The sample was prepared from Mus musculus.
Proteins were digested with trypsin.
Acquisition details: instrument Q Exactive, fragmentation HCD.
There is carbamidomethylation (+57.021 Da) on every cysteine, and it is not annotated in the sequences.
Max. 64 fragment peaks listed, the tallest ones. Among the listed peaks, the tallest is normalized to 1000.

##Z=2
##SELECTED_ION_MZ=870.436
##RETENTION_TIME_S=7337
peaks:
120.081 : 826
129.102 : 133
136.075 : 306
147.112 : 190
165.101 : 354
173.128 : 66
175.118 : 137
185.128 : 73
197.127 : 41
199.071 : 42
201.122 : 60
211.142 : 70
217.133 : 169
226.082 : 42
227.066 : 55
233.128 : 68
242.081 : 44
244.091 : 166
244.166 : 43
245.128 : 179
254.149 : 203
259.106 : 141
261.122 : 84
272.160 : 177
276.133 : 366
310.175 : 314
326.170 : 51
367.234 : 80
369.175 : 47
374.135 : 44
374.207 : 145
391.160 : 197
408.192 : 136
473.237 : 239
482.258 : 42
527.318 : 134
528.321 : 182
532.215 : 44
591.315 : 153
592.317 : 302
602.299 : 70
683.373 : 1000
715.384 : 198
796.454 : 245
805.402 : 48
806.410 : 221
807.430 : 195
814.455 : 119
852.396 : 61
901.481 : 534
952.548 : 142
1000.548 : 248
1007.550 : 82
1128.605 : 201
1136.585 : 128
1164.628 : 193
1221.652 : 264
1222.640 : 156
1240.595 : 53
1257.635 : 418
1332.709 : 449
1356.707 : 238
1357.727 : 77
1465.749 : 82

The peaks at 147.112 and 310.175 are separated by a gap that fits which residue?
Gap: 163.063 | Match: tyrosine (Y) | Residue mass: 163.063

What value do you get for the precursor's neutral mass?
The m/z less the proton mass (1.00728), all multiplied by 2, is 1738.857 Da.

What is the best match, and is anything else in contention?
- FQDQGPDGVLPLYYK | 99%

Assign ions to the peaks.
120.081  imm. F
129.102  y1-H2O
136.075  imm. Y
147.112  y1
211.142  LP internal
244.091  QD internal
259.106  b2-NH3
276.133  b2
310.175  y2
367.234  GVLP internal
369.175  PDGV internal
374.135  b3-NH3
374.207  PLY internal
391.160  b3
473.237  y3
482.258  PDGVL internal
683.373  y5
796.454  y6
952.548  y8
1164.628  y10
1221.652  y11

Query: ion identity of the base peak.
m/z 683.373 is identified as y5, representing the last 5 residues (PLYYK), charge 1+.

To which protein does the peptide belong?
Biotin--protein ligase (Hlcs, Q920N2), residues 647 to 661.

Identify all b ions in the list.
b2 and b3.

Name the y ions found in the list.
y1, y2, y3, y5, y6, y8, y10 and y11.